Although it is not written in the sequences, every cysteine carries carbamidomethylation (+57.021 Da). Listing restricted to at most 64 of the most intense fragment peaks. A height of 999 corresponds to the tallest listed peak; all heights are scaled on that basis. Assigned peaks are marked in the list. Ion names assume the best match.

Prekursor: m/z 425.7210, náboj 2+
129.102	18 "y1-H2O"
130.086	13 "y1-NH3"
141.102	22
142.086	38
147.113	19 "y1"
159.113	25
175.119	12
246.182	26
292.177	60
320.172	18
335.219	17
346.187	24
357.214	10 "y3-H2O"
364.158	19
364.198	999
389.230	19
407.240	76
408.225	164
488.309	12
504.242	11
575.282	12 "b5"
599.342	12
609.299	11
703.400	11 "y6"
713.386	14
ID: M(+15.99)EKAVEK
How sure: 0.90
Mods: oxidation on M1 | Molecular formula: C35H63N9O13S | Explained intensity: 5% | Protein: Chaperonin-like protein MimG (cpn60, A0A140KFH8) | Organism: Mycobacterium tuberculosis | Observed mass: 849.427 Da | Stretches of unproven order: E2-V5

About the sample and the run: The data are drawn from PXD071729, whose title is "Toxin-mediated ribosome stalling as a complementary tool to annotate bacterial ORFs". The sample under study is from Mycobacterium tuberculosis H37Rv. Proteolysis: trypsin. Instrument: Orbitrap Eclipse.